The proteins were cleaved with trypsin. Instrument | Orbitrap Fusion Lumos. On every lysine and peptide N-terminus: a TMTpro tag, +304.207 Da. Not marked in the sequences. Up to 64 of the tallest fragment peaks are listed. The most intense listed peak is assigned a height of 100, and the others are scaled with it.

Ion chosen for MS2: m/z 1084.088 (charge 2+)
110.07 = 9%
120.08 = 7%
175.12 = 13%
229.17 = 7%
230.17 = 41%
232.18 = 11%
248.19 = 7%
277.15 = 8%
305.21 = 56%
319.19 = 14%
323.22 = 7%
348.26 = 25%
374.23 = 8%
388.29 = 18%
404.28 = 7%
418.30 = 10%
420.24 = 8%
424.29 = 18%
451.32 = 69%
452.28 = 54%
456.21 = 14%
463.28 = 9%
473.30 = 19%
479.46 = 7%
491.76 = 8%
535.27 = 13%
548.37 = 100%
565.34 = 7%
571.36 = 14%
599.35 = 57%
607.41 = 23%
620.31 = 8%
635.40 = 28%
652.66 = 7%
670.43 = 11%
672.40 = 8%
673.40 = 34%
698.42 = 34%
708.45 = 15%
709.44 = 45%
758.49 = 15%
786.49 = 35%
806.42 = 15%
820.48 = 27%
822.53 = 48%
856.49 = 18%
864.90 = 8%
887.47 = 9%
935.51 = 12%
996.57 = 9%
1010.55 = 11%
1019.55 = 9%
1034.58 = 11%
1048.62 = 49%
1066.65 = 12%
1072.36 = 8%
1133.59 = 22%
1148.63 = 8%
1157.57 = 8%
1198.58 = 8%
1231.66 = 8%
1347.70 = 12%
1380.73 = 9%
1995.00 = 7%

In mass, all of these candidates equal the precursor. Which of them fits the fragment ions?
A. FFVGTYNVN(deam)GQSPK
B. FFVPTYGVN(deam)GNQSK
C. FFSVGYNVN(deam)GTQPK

Option A.

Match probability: 0.99
Peak labels: 120.08 [immonium F] | 305.21 [cleaved tag] | 424.29 [a1+] | 451.32 [y1+] | 452.28 [b1+] | 548.37 [y2+] | 571.36 [a2+] | 599.35 [b2+] | 635.40 [y3+] | 670.43 [a3+] | 698.42 [b3+] | 820.48 [y5+] | 856.49 [b5+] | 935.51 [y6+] | 1019.55 [b6+] | 1034.58 [y7+] | 1133.59 [b7+] | 1148.63 [y8+]